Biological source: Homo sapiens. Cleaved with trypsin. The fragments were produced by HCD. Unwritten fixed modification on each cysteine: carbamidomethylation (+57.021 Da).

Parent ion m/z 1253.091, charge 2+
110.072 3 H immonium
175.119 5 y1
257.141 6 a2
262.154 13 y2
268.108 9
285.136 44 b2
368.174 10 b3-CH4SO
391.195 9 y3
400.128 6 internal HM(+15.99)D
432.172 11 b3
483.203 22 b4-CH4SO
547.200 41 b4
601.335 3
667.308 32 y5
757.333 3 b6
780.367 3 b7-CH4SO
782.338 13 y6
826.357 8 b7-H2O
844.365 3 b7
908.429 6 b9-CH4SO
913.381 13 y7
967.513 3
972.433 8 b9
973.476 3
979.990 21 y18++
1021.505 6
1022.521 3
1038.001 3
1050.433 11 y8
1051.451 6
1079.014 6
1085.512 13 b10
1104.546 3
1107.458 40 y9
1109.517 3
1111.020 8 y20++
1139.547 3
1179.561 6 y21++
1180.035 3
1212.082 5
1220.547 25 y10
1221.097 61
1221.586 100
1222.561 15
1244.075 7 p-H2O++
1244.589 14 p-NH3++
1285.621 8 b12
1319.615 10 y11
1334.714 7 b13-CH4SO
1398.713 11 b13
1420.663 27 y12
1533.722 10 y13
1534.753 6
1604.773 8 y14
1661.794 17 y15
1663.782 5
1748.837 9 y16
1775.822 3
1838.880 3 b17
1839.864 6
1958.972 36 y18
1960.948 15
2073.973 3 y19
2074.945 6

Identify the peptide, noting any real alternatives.
1) FHM(+15.99)DPLSGAITVIGHMDFEESR (very strong, 99%)

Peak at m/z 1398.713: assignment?
m/z 1398.713 represents b13, namely the first 13 residues (FHMDPLSGAITVI), charge 1+.

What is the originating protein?
Protocadherin alpha-7 (PCDHA7, Q9UN72), residues 293 to 314 (other genes whose proteins hold it: 1).

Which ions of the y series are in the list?
y1, y2, y3, y5, y6, y7, y8, y9, y10, y11, y12, y13, y14, y15, y16, y18, y19, y20 and y21.

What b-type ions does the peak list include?
b2, b3, b4, b6, b7, b9, b10, b12, b13 and b17.